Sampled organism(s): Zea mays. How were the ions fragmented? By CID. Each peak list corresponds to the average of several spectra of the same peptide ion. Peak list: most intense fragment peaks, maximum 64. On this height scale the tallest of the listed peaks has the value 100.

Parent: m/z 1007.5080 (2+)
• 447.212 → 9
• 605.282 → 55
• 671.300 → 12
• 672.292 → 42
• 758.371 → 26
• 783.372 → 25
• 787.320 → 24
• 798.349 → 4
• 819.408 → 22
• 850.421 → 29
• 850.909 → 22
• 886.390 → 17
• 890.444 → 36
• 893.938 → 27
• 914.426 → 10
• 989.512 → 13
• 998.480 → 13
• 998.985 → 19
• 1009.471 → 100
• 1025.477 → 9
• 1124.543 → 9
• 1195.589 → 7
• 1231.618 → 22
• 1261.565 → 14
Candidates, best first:
1. INSPEEINQVATISANGEK (fairly high)
Elemental formula: C84H140N24O33 | Calculated mass: 2013.0015 Da | Matched intensity: 56% | Backbone bonds with an ion: 8 of 18 | Residues whose order the peaks leave open: I1-N2, P4-I7, N8-Q9, T12-I13, S14-A15, N16-K19
Matched peaks: 605.282 y6 | 890.444 y9 | 850.421 y16++ | 893.938 y17++ | 783.372 b7 | 1231.618 y12 | 850.909 y16++ iso1 | 819.408 y8 | 998.985 parent-NH3++ | 998.480 parent-H2O++ | 989.512 y10 | 1025.477 b9 | 1124.543 b10 | 447.212 y4 | 1195.589 b11